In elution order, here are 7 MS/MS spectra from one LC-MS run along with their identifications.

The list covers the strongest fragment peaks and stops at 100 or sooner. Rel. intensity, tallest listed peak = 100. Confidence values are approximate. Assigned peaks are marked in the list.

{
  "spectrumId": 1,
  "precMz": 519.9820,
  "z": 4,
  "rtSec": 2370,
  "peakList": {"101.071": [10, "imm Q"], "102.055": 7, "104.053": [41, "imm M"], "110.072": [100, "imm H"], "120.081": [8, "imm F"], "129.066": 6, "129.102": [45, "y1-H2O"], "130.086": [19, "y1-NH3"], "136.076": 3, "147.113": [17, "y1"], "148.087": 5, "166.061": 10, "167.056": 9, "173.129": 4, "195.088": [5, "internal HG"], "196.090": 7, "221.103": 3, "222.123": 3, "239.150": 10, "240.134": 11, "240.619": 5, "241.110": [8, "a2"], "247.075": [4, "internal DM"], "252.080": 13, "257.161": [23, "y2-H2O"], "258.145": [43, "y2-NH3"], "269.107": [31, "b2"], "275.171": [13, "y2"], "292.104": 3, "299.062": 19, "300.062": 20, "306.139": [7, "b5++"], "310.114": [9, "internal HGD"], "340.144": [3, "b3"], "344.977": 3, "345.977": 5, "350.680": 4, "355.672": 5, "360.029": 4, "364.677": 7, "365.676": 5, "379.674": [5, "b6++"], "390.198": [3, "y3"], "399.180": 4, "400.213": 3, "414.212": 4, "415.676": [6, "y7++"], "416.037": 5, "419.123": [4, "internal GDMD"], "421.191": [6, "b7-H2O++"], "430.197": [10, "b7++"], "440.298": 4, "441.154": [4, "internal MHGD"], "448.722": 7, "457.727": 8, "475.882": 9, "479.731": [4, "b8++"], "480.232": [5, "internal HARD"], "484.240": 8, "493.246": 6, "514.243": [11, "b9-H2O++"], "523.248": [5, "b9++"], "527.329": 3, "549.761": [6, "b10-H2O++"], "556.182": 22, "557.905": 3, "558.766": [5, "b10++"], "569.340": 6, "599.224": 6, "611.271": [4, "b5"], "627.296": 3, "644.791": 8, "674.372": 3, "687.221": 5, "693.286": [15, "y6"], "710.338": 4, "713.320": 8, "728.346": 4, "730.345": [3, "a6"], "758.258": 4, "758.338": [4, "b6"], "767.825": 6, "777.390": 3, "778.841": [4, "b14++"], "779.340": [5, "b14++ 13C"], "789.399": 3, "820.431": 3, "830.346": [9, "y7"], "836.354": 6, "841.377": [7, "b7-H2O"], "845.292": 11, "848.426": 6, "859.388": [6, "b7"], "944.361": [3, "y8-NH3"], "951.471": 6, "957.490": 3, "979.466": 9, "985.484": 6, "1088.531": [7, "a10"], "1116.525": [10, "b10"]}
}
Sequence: MHARDFTVSAMHGDMDQK
Estimated probability: 99%
Taxon: Mus musculus
Order not shown by the fragments: M1-H2, R4-D5, G13-D14

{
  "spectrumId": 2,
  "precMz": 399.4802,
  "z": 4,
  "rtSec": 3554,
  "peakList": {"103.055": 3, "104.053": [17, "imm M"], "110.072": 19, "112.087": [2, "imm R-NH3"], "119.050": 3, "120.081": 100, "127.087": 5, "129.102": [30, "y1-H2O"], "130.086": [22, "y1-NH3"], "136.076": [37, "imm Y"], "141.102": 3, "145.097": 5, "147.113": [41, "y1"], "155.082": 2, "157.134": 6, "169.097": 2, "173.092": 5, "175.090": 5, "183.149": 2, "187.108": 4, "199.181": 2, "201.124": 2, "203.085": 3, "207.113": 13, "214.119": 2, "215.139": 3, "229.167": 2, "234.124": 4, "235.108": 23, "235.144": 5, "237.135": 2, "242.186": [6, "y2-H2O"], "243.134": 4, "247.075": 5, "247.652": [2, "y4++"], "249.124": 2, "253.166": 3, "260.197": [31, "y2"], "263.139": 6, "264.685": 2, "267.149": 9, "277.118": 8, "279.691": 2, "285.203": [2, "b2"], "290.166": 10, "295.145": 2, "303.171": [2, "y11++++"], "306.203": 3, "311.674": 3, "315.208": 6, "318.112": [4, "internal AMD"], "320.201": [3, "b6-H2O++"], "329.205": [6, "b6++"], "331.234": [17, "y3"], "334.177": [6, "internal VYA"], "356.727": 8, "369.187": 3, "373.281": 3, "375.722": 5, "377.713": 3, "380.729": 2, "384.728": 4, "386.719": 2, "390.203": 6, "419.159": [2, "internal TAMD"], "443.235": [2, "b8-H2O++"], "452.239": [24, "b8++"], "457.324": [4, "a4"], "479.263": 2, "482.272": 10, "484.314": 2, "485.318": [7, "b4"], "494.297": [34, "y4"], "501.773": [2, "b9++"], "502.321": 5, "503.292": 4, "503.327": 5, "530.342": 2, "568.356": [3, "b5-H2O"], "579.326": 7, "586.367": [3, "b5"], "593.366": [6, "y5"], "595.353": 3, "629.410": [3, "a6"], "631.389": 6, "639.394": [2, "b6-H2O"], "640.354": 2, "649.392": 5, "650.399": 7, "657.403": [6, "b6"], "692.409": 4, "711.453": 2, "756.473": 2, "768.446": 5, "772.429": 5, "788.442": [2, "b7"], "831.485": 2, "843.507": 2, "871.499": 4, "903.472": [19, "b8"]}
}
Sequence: RKTVTAMDVVYALK
Estimated probability: 99%
Order not shown by the fragments: R1-K2

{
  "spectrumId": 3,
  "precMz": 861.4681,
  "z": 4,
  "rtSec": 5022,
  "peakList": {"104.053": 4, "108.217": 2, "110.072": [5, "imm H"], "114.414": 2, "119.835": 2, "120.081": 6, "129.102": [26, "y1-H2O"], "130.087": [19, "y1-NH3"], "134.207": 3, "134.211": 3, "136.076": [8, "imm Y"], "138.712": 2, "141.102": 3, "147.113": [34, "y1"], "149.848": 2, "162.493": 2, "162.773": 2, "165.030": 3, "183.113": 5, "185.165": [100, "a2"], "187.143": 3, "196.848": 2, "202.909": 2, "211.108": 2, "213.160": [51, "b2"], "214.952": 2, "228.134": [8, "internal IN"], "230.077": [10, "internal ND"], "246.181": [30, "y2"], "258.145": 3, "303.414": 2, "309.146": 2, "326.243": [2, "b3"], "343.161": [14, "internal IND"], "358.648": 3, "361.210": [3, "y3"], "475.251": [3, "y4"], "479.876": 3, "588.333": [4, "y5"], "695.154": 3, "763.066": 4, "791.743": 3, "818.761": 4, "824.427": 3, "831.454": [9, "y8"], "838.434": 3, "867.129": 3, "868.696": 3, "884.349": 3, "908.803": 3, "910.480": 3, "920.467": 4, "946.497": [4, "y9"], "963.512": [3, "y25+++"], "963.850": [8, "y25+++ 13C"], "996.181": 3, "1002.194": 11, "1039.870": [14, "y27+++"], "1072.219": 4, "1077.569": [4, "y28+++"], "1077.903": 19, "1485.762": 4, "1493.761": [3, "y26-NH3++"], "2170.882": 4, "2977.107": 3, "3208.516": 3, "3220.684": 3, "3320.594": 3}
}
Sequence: LVINDLTYHVRPPKRDLLSHEDAATLNDVK
Estimated probability: 90%
Taxon: Mus musculus
Order not shown by the fragments: L1-V2, N4-D5, L6-E21, A23-T25

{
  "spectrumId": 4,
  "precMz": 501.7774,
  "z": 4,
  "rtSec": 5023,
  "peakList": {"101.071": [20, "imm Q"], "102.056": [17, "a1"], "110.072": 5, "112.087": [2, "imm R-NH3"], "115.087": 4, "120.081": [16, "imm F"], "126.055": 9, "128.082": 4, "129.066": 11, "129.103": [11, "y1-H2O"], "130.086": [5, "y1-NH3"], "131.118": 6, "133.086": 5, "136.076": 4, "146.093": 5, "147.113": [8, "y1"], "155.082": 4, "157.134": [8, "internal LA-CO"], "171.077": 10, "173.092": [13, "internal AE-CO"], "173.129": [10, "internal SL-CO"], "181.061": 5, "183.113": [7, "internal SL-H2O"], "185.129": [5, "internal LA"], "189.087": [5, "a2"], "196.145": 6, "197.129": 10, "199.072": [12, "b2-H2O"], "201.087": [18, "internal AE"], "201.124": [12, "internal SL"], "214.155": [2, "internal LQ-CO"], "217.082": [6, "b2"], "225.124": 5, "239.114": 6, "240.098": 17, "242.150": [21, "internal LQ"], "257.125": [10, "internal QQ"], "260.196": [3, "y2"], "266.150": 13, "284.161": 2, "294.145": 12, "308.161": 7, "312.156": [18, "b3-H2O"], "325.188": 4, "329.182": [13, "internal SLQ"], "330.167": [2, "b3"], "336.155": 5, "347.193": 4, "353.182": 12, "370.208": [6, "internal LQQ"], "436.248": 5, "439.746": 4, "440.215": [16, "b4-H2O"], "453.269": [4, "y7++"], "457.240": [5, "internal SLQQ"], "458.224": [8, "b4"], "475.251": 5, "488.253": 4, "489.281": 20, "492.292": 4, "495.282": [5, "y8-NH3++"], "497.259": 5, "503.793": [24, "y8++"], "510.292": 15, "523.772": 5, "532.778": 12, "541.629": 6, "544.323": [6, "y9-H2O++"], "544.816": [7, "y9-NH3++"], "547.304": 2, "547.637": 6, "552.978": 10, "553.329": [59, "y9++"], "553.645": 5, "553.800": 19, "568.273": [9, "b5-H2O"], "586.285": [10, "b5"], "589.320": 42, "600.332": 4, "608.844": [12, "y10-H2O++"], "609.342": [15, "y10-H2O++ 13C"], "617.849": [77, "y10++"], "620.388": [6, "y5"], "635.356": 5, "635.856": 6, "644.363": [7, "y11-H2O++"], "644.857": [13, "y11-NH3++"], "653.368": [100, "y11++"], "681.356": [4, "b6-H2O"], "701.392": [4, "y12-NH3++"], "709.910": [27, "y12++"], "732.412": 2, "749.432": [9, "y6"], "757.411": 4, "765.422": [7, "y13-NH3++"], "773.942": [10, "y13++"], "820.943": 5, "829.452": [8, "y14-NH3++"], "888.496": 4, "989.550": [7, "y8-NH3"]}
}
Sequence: ESLQQLAEVTREGFRLK
Estimated probability: 99%
Taxon: Mus musculus
Order not shown by the fragments: E1-S2, G13-R15

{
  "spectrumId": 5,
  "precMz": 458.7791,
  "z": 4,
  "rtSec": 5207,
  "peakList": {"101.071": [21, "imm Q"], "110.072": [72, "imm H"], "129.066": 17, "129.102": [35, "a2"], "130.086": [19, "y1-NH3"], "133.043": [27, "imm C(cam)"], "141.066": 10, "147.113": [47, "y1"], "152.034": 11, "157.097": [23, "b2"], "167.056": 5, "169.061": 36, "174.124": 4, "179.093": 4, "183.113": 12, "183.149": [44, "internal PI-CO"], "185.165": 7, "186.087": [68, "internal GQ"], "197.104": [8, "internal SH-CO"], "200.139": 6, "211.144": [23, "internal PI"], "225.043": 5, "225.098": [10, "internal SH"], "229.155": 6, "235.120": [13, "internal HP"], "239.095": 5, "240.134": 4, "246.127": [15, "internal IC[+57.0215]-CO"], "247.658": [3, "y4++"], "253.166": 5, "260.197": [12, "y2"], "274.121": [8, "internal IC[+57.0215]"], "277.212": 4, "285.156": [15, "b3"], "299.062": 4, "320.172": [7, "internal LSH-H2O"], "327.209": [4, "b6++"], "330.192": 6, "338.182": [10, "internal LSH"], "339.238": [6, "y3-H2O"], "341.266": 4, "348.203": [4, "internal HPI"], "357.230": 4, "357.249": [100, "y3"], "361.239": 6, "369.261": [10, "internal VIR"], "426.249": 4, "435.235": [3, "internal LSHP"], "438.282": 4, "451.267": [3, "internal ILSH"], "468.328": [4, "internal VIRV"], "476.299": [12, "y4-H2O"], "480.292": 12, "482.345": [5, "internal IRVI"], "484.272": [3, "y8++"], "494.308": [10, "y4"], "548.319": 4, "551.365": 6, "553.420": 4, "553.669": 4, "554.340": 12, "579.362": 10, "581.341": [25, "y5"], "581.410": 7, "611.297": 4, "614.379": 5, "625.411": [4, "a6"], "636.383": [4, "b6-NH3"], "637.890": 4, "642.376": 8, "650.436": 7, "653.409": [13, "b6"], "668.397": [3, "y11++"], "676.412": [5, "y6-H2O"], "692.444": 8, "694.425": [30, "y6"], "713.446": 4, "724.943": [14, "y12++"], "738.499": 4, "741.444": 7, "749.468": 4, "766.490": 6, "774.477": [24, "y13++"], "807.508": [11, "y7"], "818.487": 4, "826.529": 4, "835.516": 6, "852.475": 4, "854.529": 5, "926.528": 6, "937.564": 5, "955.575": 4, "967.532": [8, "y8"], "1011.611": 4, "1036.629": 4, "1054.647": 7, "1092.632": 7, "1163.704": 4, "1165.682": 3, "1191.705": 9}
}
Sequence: VGQVIRVIC[+57.0215]ILSHPIK
Estimated probability: 99%
Taxon: Mus musculus
Order not shown by the fragments: V1-G2, V7-I8

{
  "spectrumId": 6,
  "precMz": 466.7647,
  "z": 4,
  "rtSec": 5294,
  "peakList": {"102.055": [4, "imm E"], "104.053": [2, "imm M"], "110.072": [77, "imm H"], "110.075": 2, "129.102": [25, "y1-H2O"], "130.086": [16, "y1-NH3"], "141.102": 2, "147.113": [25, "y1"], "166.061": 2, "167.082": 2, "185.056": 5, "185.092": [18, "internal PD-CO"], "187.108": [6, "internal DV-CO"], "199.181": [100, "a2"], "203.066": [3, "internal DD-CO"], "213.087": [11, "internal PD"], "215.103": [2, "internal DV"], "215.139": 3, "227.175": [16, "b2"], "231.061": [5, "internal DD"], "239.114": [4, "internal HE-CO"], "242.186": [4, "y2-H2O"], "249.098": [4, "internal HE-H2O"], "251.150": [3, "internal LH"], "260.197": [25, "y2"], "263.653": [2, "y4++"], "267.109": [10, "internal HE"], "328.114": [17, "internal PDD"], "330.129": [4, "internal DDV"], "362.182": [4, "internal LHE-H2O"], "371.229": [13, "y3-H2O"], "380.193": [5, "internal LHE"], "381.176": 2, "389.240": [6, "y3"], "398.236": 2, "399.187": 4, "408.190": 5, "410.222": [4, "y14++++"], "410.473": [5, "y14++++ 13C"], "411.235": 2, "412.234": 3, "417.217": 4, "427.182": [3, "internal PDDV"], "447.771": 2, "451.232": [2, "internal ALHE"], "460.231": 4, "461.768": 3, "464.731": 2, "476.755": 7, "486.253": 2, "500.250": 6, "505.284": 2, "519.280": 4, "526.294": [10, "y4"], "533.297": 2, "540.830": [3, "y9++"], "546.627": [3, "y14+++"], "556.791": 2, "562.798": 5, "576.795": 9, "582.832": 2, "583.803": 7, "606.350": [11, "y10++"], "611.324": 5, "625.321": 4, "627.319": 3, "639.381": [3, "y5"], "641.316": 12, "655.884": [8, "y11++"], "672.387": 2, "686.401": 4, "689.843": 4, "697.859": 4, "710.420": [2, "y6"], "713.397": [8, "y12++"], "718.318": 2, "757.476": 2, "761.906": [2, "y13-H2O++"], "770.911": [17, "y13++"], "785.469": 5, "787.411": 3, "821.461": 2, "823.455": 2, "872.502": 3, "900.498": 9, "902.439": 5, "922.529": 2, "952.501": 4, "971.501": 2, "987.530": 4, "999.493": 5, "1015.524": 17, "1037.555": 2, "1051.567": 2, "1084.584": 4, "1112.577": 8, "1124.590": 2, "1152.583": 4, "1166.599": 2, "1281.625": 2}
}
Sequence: LIPDDVMTRLALHELK
Estimated probability: 99%
Taxon: Mus musculus
Order not shown by the fragments: T8-L10

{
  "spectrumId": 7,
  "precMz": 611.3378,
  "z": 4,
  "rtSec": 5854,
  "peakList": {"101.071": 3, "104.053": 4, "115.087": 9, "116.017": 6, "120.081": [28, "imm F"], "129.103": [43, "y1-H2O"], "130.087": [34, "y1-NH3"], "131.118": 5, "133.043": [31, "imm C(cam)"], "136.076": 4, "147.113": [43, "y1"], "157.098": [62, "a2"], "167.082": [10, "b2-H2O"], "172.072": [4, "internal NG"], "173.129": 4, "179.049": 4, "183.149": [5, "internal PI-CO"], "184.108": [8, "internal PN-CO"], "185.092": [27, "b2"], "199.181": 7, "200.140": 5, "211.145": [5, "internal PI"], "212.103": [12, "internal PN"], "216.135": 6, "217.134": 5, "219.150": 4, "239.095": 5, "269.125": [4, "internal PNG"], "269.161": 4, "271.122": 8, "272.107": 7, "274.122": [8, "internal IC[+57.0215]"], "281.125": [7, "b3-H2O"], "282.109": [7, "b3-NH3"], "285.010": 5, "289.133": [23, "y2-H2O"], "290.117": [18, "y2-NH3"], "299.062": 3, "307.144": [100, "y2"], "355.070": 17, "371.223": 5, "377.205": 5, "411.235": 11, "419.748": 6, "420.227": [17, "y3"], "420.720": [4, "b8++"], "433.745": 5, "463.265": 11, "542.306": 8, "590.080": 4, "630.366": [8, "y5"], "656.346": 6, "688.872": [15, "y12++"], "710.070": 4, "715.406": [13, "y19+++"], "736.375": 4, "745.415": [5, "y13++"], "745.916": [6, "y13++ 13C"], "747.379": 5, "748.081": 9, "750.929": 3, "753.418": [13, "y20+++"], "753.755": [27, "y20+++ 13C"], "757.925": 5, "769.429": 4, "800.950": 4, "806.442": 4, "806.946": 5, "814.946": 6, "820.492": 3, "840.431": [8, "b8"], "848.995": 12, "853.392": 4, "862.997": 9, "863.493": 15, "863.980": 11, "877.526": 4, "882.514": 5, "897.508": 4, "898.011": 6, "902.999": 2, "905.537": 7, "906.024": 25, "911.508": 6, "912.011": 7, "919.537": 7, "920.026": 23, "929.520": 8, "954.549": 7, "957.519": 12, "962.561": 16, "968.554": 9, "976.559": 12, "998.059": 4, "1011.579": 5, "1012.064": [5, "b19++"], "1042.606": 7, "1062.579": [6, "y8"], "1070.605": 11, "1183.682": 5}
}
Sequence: SPNGTIRNILGGTVFREPIIC[+57.0215]K
Estimated probability: 90%
Taxon: Mus musculus
Order not shown by the fragments: S1-P2, G4-N8, G11-V14, F15-E17, P18-I19

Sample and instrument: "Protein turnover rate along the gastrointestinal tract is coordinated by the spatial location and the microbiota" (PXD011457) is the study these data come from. Taxon: Mus musculus. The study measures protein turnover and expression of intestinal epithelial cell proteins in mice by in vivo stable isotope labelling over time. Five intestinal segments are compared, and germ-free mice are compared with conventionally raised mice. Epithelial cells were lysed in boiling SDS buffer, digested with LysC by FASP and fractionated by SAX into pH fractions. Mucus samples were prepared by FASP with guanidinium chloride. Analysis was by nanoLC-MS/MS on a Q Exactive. Recorded for this sample: fraction: SAX fraction pH 3. Method used for fragmentation: HCD.